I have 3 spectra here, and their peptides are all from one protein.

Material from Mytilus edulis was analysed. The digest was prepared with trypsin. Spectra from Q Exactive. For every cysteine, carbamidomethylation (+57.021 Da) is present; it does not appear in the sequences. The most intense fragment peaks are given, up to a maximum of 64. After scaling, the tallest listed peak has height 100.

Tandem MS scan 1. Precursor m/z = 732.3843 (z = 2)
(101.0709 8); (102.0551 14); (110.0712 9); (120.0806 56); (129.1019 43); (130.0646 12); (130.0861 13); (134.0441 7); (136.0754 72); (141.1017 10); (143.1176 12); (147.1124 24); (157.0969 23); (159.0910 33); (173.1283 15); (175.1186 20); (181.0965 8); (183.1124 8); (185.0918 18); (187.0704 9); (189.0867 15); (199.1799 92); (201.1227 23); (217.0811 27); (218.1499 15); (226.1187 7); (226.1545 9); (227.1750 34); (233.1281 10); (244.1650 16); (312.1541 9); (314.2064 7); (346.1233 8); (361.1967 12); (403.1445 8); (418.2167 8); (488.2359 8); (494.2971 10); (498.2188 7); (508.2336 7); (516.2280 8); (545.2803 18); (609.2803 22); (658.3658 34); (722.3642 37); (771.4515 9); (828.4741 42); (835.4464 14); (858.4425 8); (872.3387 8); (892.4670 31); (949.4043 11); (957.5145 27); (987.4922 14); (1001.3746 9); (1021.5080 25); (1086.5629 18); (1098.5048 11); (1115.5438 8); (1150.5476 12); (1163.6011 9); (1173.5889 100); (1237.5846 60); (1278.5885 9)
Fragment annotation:
175.1186,y(1)+
361.1967,y(2)+
508.2336,y(3)+
609.2803,y(4)+
722.3642,y(5)+
835.4464,y(6)+
892.4670,y(7)+
1021.5080,y(8)+
1150.5476,y(9)+
1237.5846,y(10)+
227.1750,b(2)+
314.2064,b(3)+
545.2803,y(4)-CH4SO+
658.3658,y(5)-CH4SO+
771.4515,y(6)-CH4SO+
828.4741,y(7)-CH4SO+
957.5145,y(8)-CH4SO+
1173.5889,y(10)-CH4SO+
199.1799,a(2)+
346.1233,internal SEE
403.1445,internal SEEG
102.0551,Imm-E
159.0910,Imm-W
Best hit: IISEEGILTM[Oxidation]WR, 0.99

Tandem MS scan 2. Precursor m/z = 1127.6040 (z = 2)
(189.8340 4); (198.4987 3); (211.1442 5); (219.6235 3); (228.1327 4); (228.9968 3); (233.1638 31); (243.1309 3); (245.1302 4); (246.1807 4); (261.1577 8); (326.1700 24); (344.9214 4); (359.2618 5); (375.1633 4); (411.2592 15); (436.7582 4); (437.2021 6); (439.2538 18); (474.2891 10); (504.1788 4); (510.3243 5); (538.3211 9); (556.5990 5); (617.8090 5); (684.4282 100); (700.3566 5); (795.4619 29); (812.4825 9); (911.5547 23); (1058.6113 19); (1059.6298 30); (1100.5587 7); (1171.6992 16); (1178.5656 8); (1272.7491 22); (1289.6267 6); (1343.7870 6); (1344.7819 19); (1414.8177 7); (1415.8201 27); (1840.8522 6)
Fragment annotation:
246.1807,y(2)+
359.2618,y(3)+
474.2891,y(4)+
684.4282,y(6)+
812.4825,y(7)+
911.5547,y(8)+
1058.6113,y(9)+
1171.6992,y(10)+
1272.7491,y(11)+
1343.7870,y(12)+
1414.8177,y(13)+
261.1577,b(2)+
795.4619,y(7)-NH3+
1178.5656,b(13)-H2O+
233.1638,a(2)+
211.1442,internal PL
228.1327,internal VQ
326.1700,internal PLD
439.2538,internal PLDL
538.3211,internal PLDLV
Best hit: FLFGGGGGM[Oxidation]AATLFVQPLDLVK, 0.99

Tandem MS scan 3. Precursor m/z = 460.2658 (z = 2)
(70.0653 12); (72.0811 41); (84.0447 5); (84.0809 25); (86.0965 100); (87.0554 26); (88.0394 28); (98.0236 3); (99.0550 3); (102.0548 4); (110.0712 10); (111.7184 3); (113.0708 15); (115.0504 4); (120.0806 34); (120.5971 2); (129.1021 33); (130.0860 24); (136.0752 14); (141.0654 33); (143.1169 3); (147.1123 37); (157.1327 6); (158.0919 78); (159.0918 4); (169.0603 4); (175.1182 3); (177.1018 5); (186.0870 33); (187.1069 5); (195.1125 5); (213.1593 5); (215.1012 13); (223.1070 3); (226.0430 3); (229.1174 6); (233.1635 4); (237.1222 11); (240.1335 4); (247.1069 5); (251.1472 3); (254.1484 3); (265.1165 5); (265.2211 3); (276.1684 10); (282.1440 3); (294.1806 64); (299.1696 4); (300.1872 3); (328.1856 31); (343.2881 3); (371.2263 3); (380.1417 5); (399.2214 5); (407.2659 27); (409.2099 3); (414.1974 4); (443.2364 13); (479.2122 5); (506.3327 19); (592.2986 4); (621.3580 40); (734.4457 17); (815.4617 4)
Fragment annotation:
147.1123,y(1)+
294.1806,y(2)+
407.2659,y(3)+
506.3327,y(4)+
621.3580,y(5)+
734.4457,y(6)+
186.0870,b(2)+
299.1696,b(3)+
414.1974,b(4)+
129.1021,y(1)-H2O+
130.0860,y(1)-NH3+
276.1684,y(2)-H2O+
169.0603,b(2)-NH3+
282.1440,b(3)-NH3+
87.0554,a(1)+
158.0919,a(2)+
187.1069,internal DV-CO
213.1593,internal VI
215.1012,internal DV
229.1174,internal LD
328.1856,internal LDV
399.2214,internal ALDV
72.0811,Imm-V
84.0809,Imm-K-NH3
86.0965,Imm-L/I
88.0394,Imm-D
120.0806,Imm-F
Best hit: NALDVIFK, 0.99

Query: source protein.
Mitochondrial 2-oxoglutarate/malate carrier protein (MEDL_28930, A0A8S3S3E6).

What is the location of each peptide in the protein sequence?
FLFGGGGGMAATLFVQPLDLVK (13-34), IISEEGILTMWR (160-171), NALDVIFK (250-257).

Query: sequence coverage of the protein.
The protein has 306 residues and they cover 42 of them (14%).